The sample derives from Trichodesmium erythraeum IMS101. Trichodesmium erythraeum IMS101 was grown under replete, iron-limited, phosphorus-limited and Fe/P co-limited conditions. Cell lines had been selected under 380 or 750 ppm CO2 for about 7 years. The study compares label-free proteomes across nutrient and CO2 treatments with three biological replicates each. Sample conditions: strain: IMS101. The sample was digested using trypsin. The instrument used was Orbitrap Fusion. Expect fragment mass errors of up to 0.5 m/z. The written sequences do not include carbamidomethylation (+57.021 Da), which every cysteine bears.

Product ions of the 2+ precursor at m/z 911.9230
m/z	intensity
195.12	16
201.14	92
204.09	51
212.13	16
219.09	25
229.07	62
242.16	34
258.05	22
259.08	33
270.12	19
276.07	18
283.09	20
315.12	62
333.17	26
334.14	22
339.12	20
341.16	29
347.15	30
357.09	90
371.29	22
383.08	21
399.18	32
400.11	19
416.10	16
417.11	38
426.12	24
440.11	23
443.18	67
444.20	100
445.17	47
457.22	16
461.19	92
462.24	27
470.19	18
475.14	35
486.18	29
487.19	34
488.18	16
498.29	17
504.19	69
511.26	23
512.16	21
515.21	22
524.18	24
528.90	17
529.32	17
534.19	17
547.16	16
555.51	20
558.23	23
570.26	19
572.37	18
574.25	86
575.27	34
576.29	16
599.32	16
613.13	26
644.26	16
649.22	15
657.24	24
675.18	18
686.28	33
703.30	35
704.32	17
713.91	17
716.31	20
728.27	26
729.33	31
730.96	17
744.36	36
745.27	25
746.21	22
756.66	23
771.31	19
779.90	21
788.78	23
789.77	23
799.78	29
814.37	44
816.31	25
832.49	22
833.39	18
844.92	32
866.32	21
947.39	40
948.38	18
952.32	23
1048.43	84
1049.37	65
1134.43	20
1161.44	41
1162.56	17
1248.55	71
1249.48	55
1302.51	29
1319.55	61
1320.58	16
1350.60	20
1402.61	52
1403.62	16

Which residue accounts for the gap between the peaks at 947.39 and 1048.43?
The gap equals 101.04 and corresponds to threonine (T), which has a residue mass of 101.05.

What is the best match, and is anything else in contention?
DLQM[Oxidation]ASLTDEEIQEGK - high, 99%

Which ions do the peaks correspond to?
y4+ (461.19); a2+ (201.14); b3+ (357.09); y5+ (574.25); y9+ (1048.43); y11+ (1248.55); b4+ (504.19); y9+ 13C (1049.37); b2+ (229.07); y12+ (1319.55); y2+ (204.09); y10+ (1161.44); y8+ (947.39); y6+ (703.30); b4-NH3+ (487.19); b4-H2O+ (486.18); y12-NH3+ (1302.51); y4+ 13C (462.24); y3+ (333.17); b5-NH3+ (558.23); y7+ (832.49); b3-H2O+ (339.12); y8+ 13C (948.38); y10+ 13C (1162.56); y6+ 13C (704.32); a5+ (547.16); y12+ 13C (1320.58); b6-H2O+ (644.26)

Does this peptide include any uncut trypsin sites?
The peptide contains none.

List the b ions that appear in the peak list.
b2, b3 and b4.

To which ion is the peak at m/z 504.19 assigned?
m/z: 504.19 | Ion: b4+ | Description: the first 4 residues (DLQM), charge 1+

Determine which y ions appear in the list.
y2, y3, y4, y5, y6, y7, y8, y9, y10, y11 and y12.